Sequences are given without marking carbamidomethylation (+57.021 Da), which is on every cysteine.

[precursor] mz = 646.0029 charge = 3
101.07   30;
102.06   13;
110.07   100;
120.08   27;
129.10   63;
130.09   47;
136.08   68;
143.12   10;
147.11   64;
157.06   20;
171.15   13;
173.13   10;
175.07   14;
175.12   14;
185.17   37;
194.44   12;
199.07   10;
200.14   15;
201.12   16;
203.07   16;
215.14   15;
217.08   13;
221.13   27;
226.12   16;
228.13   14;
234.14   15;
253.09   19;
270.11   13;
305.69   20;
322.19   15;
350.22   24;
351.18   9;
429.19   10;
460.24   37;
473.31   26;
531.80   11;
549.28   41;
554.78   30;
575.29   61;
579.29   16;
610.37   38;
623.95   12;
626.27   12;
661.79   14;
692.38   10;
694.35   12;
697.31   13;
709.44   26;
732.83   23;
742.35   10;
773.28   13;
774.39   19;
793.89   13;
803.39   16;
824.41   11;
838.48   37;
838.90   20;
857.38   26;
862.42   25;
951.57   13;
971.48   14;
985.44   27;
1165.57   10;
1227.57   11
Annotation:
101.07  immonium Q
102.06  immonium E
110.07  immonium H
129.10  y1-H2O
130.09  y1-NH3
136.08  immonium Y
147.11  y1
185.17  a2
253.09  int(HD)
305.69  y6++
350.22  b3
351.18  int(HAAA)
429.19  b7++
473.31  y5
531.80  y10-NH3++
575.29  y15+++
579.29  b5
610.37  y6
709.44  y7
742.35  b6
793.89  y14++
803.39  b14++
838.48  y8
838.90  b15++
857.38  b7
862.42  y15++
951.57  y9
985.44  b8
1227.57  b10
Top candidate: VIHDNYDQLEVHAAAIK (confidence 99%)
Modifications: none | Intensity explained: 60% | Bond coverage: 13 of 16 | Source protein: Interleukin-19 (IL19, Q9UHD0) | Residues: 139-155 | Residues the ladder does not order: V1-I2, D4-N5

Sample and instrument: Species: Homo sapiens. Conditions of this sample: material: saliva; clinical group: healthy; fraction: 2. Cleaved with trypsin. Note that fragmentation was by HCD.